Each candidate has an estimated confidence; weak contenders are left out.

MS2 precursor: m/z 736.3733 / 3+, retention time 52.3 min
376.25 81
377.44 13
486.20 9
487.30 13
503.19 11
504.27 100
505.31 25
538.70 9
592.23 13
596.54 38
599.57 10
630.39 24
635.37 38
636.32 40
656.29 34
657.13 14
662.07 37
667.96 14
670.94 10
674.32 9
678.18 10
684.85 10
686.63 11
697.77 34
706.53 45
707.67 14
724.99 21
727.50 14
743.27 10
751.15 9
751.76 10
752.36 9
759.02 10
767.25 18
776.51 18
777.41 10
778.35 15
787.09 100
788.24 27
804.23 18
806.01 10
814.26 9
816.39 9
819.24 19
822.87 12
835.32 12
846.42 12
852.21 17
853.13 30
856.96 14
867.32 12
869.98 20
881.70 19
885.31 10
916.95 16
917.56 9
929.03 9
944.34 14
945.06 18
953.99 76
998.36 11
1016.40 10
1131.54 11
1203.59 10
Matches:
1) TSLPAWSAAMDAGLEAMQK[TMT6plex] | very high
Elemental formula: C93[13C]4H156N23[15N]O30S2
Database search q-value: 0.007
From protein: Triokinase/FMN cyclase (TKFC, Q3LXA3)
Protein's organism: Homo sapiens
Precursor neutral mass: 2206.098 Da
Order not fixed by the main ion series: T1-W6, A12-G13
Matched peaks: y(1) +K[TMT6plex] = 376.25; y(2) +Q = 504.27; y(3) +M = 635.37; y(4) +A = 706.53; y(5) +E = 835.32; y(9)^2+ = 596.54; y(10)^2+ +M = 662.07; y(11)^2+ +A = 697.77; y(13)^2+ +SA = 776.51; b(6) = 656.29; b(7) +S = 743.27; b(10) +AAM = 1016.40; b(11) +D = 1131.54; b(13)^2+ +AG = 630.39; b(16)^2+ +LEA = 787.09; y(2)-NH3 = 487.30; y(1) isotope = 377.44; y(2) isotope = 505.31; b(6) isotope = 657.13; y(4) isotope = 707.67

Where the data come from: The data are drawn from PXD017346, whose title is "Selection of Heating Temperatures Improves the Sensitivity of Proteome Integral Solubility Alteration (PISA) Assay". The biological material was derived from Homo sapiens. Conditions of this sample: material: cell line lysate. Protein digestion was performed with trypsin. These are CID spectra acquired on Orbitrap Fusion. Fragments were measured at unit resolution, so match them within 0.5 m/z.